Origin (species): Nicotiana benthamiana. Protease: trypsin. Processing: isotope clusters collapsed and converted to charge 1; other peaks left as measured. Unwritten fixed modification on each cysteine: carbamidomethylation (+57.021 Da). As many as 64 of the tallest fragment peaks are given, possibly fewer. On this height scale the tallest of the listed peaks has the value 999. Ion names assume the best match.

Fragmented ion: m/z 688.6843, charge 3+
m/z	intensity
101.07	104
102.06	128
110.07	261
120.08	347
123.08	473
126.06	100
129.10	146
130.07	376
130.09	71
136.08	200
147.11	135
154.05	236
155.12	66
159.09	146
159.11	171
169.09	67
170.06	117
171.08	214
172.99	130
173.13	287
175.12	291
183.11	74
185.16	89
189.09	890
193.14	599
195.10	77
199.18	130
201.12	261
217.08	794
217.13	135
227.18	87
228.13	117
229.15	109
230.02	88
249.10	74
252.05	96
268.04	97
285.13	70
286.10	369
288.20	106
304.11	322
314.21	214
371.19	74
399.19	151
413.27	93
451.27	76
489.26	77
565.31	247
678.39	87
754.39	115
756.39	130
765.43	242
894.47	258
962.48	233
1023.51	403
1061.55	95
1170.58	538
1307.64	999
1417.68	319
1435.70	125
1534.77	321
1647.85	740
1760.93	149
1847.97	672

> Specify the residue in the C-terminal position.
Arginine (R)

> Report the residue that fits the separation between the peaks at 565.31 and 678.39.
The difference is 113.08, which corresponds to leucine or isoleucine (L/I), residue mass 113.08.

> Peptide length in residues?
17 residues.

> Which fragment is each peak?
175.12 is y1 +R; 288.20 is y2 +I; 451.27 is y3 +Y; 565.31 is y4 +N; 678.39 is y5 +L; 765.43 is y6 +S; 1023.51 is y8 +EE; 1307.64 is y10 +HF; 1435.70 is y11 +Q; 1534.77 is y12 +V; 1647.85 is y13 +L; 1760.93 is y14 +I; 1847.97 is y15 +S; 217.08 is b2 +SE; 304.11 is b3 +S; 894.47 is b8; 1170.58 is b10 +FE; 1417.68 is y11-H2O; 286.10 is b3-H2O; 399.19 is b4-H2O; 189.09 is a2; 173.13 is int SI-CO; 183.11 is int SI-H2O; 199.18 is int IL-CO; 201.12 is int SI; 227.18 is int IL; 228.13 is int VQ; 285.13 is int HF; 314.21 is int SIL; 101.07 is immonium Q; 102.06 is immonium E; 110.07 is immonium H; 120.08 is immonium F; 136.08 is immonium Y

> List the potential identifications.
SESILVQHFEESLNYIR (99%)